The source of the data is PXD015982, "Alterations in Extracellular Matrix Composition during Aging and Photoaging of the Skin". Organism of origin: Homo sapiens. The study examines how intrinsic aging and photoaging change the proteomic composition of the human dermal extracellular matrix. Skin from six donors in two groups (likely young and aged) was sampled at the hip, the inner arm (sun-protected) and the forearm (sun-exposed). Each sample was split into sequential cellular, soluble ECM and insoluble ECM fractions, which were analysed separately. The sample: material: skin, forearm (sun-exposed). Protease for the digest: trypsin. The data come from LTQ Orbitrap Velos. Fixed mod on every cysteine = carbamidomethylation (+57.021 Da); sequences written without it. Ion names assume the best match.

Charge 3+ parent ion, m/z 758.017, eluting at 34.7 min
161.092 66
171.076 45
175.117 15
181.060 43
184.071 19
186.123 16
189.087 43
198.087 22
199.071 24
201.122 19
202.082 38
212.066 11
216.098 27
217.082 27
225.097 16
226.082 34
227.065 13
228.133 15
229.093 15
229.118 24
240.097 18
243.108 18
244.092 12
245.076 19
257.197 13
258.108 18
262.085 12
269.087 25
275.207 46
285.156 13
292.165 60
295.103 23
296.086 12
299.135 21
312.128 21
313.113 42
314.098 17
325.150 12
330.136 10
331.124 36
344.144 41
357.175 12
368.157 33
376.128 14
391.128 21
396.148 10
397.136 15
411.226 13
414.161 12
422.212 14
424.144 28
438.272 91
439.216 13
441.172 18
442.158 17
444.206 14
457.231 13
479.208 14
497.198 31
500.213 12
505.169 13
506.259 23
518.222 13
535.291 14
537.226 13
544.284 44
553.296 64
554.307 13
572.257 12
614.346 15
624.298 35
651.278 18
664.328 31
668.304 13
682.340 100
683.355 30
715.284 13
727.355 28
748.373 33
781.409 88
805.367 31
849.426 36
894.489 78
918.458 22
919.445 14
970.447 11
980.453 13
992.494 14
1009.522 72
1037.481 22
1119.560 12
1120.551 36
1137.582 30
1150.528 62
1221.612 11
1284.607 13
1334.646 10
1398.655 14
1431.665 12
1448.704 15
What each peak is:
  275.207 y2
  438.272 y3
  553.296 y4
  682.340 y5
  781.409 y6
  894.489 y7
  1009.522 y8
  1137.582 y9
  1284.607 y10
  1398.655 y11
  189.087 b2
  518.222 b5
  257.197 y2-H2O
  535.291 y4-H2O
  664.328 y5-H2O
  992.494 y8-NH3
  1119.560 y9-H2O
  1120.551 y9-NH3
  1448.704 y12-CH4SO
  171.076 b2-H2O
  299.135 b3-H2O
  414.161 b4-NH3
  500.213 b5-H2O
  161.092 a2
  313.113 internal-NSE-H2O
  331.124 internal-NSE
  344.144 internal-VED
  357.175 internal-ELN
  376.128 internal-NNM[Oxidation]
  391.128 internal-M[Oxidation]QD
  444.206 internal-NSEL
  457.231 internal-DLVE
  505.169 internal-NM[Oxidation]QD
Call: TSQNSELNNM[Oxidation]QDLVEDYKK
Assignment confidence: secure, 99%
Modified residues: oxidation on M10
Chemical formula: C93H150N26O38S
Monoisotopic mass: 2271.0325 Da
Bond coverage: 12 of 18
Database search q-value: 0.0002
From protein: Keratin, type II cytoskeletal 2 epidermal (KRT2, P35908)
Precursor neutral mass: 2271.029 Da
Residues the ladder does not order: T1-S2, Q3-S5, E6-N8